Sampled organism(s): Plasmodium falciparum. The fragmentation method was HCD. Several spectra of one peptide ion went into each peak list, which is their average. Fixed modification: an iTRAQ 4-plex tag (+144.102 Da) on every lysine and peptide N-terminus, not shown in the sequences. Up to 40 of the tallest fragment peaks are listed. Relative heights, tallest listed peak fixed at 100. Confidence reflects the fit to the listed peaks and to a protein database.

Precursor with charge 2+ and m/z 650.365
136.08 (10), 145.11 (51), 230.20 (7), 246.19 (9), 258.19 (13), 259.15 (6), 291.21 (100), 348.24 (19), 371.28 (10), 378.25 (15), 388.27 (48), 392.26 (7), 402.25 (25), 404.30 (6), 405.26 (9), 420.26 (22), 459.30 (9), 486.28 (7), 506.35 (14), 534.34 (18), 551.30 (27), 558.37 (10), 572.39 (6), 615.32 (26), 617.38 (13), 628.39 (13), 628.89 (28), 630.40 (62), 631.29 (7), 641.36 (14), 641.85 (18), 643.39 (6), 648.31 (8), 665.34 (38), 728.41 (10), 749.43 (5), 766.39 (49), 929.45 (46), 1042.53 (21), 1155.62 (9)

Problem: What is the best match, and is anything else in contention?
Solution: LIYTNMEK
How sure: 0.99

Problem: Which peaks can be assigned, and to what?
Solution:
291.21,y1
145.11,whole tag
766.39,y5
929.45,y6
665.34,y4
551.30,y3
402.25,y2-H2O
420.26,y2
1042.53,y7
641.85,prec-NH3^2
534.34,b3
506.35,a3
641.36,prec-H2O^2
258.19,b1
617.38,b4-H2O
136.08,imm. Y
371.28,b2
648.31,y4-NH3
230.20,a1
749.43,b5

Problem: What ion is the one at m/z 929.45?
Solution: The signal at m/z 929.45 is annotated y6: the last 6 residues (YTNMEK), charge 1+.